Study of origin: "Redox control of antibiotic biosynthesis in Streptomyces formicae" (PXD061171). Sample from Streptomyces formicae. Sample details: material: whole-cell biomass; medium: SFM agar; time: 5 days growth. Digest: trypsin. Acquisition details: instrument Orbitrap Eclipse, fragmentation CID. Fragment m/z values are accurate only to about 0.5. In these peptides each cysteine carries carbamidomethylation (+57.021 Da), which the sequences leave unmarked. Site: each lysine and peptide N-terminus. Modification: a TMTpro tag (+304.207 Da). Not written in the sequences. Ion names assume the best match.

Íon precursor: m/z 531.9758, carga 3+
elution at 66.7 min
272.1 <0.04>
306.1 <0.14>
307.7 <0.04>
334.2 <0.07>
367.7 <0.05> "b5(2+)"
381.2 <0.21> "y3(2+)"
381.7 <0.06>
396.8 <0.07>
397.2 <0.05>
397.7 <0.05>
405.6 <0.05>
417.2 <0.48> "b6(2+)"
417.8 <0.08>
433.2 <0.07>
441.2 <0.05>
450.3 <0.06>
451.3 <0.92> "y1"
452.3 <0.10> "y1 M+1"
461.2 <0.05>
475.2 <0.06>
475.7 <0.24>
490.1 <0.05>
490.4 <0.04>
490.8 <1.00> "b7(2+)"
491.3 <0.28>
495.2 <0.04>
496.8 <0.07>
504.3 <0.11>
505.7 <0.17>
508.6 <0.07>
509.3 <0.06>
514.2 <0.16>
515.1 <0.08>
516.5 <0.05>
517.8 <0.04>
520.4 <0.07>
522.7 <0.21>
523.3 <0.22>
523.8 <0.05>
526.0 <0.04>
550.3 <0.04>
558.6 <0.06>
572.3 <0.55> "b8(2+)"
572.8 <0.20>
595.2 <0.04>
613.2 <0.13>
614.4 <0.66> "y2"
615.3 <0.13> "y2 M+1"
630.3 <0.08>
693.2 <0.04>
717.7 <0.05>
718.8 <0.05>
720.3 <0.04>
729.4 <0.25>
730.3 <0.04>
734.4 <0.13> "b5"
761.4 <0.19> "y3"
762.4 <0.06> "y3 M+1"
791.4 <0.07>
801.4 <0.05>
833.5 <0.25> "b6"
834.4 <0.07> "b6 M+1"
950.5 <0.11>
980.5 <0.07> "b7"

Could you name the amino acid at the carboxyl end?
It is lysine (K).

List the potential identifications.
ATAGEVFYK (confidence 99%)

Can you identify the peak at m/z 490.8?
mz=490.8; ion=b7(2+); description=the first 7 residues (ATAGEVF), charge 2+

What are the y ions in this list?
y1, y2 and y3.